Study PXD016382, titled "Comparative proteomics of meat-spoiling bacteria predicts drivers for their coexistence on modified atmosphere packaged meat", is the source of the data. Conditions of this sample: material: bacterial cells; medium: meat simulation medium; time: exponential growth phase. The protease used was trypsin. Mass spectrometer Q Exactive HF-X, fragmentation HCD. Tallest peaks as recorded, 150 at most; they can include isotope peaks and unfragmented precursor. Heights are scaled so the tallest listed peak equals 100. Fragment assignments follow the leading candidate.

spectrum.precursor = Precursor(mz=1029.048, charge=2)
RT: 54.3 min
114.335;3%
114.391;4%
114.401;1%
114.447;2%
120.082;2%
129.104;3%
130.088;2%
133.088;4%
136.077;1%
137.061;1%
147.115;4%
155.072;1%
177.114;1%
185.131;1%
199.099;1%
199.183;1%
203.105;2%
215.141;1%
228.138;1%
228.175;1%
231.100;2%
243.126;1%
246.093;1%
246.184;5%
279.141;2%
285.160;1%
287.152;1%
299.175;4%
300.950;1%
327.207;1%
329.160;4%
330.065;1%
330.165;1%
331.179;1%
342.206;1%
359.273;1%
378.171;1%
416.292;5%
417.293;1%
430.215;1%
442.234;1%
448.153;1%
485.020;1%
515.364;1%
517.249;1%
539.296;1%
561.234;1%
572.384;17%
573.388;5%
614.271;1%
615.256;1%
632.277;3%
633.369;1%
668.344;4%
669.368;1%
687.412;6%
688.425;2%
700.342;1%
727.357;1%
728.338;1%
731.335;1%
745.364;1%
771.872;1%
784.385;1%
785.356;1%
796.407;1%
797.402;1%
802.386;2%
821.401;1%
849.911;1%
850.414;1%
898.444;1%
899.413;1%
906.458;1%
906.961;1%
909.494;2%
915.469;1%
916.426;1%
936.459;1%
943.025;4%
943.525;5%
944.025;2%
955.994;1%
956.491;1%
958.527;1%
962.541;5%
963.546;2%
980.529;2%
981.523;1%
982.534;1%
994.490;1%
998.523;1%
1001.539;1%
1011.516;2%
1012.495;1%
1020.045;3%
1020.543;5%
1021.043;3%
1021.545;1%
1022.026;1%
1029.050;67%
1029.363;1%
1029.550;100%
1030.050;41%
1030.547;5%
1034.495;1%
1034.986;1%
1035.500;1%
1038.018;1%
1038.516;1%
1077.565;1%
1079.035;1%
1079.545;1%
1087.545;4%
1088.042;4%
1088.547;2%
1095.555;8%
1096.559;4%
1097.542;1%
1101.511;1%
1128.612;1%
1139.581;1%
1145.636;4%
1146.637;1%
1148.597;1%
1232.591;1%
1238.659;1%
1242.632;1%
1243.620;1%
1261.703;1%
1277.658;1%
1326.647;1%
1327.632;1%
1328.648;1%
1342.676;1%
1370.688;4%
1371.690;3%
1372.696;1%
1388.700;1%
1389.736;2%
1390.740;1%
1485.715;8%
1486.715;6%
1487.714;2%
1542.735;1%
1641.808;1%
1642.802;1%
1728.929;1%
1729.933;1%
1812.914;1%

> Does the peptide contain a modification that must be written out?
Yes, the peptide is modified: deamidation on N14.

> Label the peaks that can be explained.
- 147.115: y1
- 246.184: y2
- 359.273: y3
- 416.292: y4
- 515.364: y5
- 572.384: y6
- 687.412: y7
- 962.541: y9
- 1077.565: y10
- 1261.703: y12
- 1728.929: y17
- 943.025: y18²⁺
- 329.160: b3
- 539.296: b5
- 668.344: b6
- 796.407: b8
- 909.494: b9
- 980.529: b10
- 1095.555: b11
- 1242.632: b12
- 1370.688: b13
- 1485.715: b14
- 1542.735: b15
- 771.872: b15²⁺
- 1641.808: b16
- 821.401: b16²⁺
- 849.911: b17²⁺
- 906.458: b18²⁺
- 955.994: b19²⁺
- 129.104: y1-H2O
- 130.088: y1-NH3
- 228.175: y2-H2O
- 1020.045: precursor-H2O²⁺
- 1020.543: precursor-NH3²⁺
- 1029.050: precursor²⁺
- 185.131: int AL
- 327.207: int GVGL
- 120.082: imm(F)
- 330.165: b3 13C
- 417.293: y4 13C
- 573.388: y6 13C
- 850.414: b17²⁺ 13C
- 906.961: b18²⁺ 13C
- 943.525: y18²⁺ 13C
- 944.025: y18²⁺ 13C2
- 956.491: b19²⁺ 13C
- 963.546: y9 13C
- 1021.043: precursor-NH3²⁺ 13C
- 1021.545: precursor-NH3²⁺ 13C2
- 1029.550: precursor²⁺ 13C
- 1030.050: precursor²⁺ 13C2
- 1030.547: precursor²⁺ 13C3
- 1096.559: b11 13C
- 1371.690: b13 13C
- 1372.696: b13 13C2
- 1486.715: b14 13C
- 1487.714: b14 13C2
- 1642.802: b16 13C
- 1729.933: y17 13C

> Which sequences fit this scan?
1. GDRPLEGALADFQN[Deamidated]GVGLVK | secure, 99%

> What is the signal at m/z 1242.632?
The ion b12 gives the peak at m/z 1242.632; it corresponds to the first 12 residues (GDRPLEGALADF), charge 1+.